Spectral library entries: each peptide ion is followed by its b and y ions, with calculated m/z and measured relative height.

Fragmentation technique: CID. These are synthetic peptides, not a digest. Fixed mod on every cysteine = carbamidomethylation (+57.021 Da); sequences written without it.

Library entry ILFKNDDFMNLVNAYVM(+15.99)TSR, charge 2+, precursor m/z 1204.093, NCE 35
(957.4459,999) <y8>
(1561.7501,794) <y13>
(1056.5143,627) <y9>
(1283.6412,527) <y11>
(846.4356,477) <b7>
(1450.7399,454) <b12>
(1091.0088,411) <y18^2+>
(1017.4746,361) <y17^2+>
(1414.6818,358) <y12>
(1169.5983,345) <y10>
(772.3658,339) <y6>
(1676.7771,323) <y14>
(1351.6715,314) <b11>
(1905.8469,313) <y16>
(993.5040,299) <b8>
(843.4029,286) <y7>
(1124.5444,257) <b9>
(731.4086,250) <b6>
(1635.8199,214) <b14>
(1791.8041,203) <y15>
(609.3025,172) <y5>
(1564.7828,169) <b13>
(1897.9517,155) <b16>
(510.2341,153) <y4>
(1798.8833,145) <b15>
(1238.5874,127) <b10>
(1147.5508,117) <y19^2+>
(616.3817,105) <b5>
(1073.5210,78) <b18^2+>
(363.1987,41) <y3>
(502.3388,39) <b4>
(1117.0370,28) <b19^2+>
(953.4271,24) <y16^2+>
(374.2438,24) <b3>
(1022.9972,24) <b17^2+>
(585.3028,21) <y10^2+>
(896.4056,18) <y15^2+>
(949.4795,17) <b16^2+>
(818.4136,16) <b14^2+>
(782.8951,12) <b13^2+>
(781.3787,11) <y13^2+>
(676.3394,8) <b11^2+>
(642.3243,5) <y11^2+>

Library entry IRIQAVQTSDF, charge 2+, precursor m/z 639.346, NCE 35
(681.4406,999) <b6>
(556.8066,779) <b10^2+>
(809.4992,589) <b7>
(597.2515,460) <y5>
(910.5469,253) <b8>
(997.5789,238) <b9>
(469.1929,234) <y4>
(511.3351,222) <b4>
(582.3722,176) <b5>
(281.1132,141) <y2>
(696.3199,101) <y6>
(767.3570,99) <y7>
(1008.4996,88) <y9>
(455.7771,83) <b8^2+>
(1112.6058,78) <b10>
(368.1452,56) <y3>
(270.1924,50) <b2>
(499.2931,43) <b9^2+>
(383.2765,30) <b3>
(895.4156,28) <y8>
(405.2532,16) <b7^2+>
(341.2239,3) <b6^2+>
(1164.6007,2) <y10>

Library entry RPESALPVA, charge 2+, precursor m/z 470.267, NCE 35
(425.7427,999) <b8^2+>
(376.2085,827) <b7^2+>
(654.3569,742) <b6>
(286.1761,519) <y3>
(850.4781,38) <b8>
(399.2602,28) <y4>
(541.2729,19) <b5>
(686.3719,13) <y7>
(327.6821,13) <b6^2+>
(254.1611,13) <b2>
(383.2037,8) <b3>
(189.1234,6) <y2>
(751.4097,2) <b7>
(271.1401,1) <b5^2+>
(557.3293,1) <y6>
(470.2358,1) <b4>
(470.2973,1) <y5>

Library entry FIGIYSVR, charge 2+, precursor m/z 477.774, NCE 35
(694.3882,999) <y6>
(524.2827,292) <y4>
(261.1598,244) <b2>
(431.2653,136) <b4>
(318.1812,43) <b3>
(361.2194,42) <y3>
(637.3668,32) <y5>
(404.2398,26) <y7^2+>
(594.3286,23) <b5>
(807.4723,12) <y7>
(274.1874,7) <y2>
(319.1870,6) <y5^2+>
(780.4291,4) <b7>
(681.3607,4) <b6>
(175.1190,3) <y1>
(347.6978,2) <y6^2+>